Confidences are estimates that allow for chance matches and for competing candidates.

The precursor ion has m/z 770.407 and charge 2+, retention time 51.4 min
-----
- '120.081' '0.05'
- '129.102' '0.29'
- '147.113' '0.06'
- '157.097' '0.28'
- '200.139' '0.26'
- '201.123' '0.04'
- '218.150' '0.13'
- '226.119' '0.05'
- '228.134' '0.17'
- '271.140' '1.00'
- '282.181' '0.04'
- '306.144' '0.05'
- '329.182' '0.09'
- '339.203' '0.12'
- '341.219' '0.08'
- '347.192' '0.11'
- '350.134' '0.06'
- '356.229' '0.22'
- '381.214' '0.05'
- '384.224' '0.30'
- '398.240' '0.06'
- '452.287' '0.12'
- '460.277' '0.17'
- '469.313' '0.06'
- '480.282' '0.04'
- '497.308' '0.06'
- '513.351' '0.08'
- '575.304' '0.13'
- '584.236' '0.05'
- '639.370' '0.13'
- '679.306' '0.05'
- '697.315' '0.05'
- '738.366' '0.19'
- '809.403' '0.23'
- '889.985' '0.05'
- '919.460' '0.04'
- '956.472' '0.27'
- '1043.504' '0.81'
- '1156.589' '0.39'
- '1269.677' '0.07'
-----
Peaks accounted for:
147.113	y1 +K
218.150	y2 +A
347.192	y3 +E
460.277	y4 +L
575.304	y5 +D
738.366	y6 +Y
809.403	y7 +A
956.472	y8 +F
1043.504	y9 +S
1156.589	y10 +L
1269.677	y11 +L
157.097	b2 +GV
271.140	b3 +N
384.224	b4 +L
497.308	b5 +L
200.139	y2-18
201.123	y2-17
329.182	y3-18
480.282	b5-17
129.102	a2
356.229	a4
469.313	a5
228.134	int(NL)
306.144	int(SFA)
341.219	int(NLL)
350.134	int(AYD)
120.081	F immonium
Interpretation: GVNLLSFAYDLEAK (confidence 0.99)
Modified residues: none | Chemical formula: C71H110N16O22 | Matched intensity: 86% | Protein: Prominin-1 (PROM1, O43490) | Organism: Homo sapiens | Precursor neutral mass: 1538.799 Da | Order not shown by the fragments: G1-V2

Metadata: Organism of origin: Homo sapiens. Conditions of this sample: run type: fraction series; strain: Hep3B; material: cells; health: hepatocellular carcinoma; method: Q Exactive, data-dependent LC-MS/MS; fraction: fraction 14. These are HCD spectra.